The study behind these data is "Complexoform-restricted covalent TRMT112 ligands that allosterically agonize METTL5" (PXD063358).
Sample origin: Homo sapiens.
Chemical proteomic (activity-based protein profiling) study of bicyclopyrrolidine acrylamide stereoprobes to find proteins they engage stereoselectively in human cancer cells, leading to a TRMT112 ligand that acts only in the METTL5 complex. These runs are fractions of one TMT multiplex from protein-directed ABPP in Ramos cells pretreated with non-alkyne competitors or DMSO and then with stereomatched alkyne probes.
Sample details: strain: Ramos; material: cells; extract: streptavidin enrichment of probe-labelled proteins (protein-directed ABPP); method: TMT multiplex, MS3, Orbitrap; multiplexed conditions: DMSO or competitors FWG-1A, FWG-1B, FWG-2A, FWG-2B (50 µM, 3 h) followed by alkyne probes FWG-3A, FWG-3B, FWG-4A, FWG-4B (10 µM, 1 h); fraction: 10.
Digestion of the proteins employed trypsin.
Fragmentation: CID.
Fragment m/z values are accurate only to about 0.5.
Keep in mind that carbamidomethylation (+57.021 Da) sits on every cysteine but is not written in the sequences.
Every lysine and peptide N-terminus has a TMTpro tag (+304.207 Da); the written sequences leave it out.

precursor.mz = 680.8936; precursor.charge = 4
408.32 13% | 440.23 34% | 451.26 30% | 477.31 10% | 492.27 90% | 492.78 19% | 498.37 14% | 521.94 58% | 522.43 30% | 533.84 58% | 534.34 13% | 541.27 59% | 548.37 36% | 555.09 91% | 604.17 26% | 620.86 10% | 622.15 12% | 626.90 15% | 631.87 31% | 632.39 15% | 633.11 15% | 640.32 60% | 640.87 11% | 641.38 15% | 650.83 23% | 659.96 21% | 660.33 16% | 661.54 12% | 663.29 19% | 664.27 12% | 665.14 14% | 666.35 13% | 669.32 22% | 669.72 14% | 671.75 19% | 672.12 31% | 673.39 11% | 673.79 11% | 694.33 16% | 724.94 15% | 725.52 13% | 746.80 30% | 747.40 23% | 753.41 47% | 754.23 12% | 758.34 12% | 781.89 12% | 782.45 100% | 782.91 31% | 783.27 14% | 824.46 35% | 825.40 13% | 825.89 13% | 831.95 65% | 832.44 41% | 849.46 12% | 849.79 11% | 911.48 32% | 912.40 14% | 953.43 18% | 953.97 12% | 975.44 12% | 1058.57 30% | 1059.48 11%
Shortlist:
* TKDLPVTEAVFSALVTGHAR (prob. 99%)
Chemical formula: C110[13C]14H204N28[15N]4O35; Calculated mass: 2719.5518 Da; Error: -2.4 ppm; Intensity explained: 37%; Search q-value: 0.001; Protein match: Leucine-rich PPR motif-containing protein, mitochondrial (LRPPRC, P42704); Residues: 225-244; Taxon: Homo sapiens; Precursor neutral mass: 2719.545 Da; Order not shown by the fragments: T1-D3, P5-V6, T7-A9, G17-R20
Fragment assignments: y(4) (440.23); b(3)++ (477.31); b(4)++ (533.84); y(5) (541.27); b(6)++ (631.87); y(6) (640.32); y(7) (753.41); y(7) isotope (754.23); b(9)++ (782.45); y(8) (824.46); y(8) isotope (825.40); b(10)++ (831.95); y(9) (911.48); y(9) isotope (912.40); y(10) (1058.57); y(10) isotope (1059.48)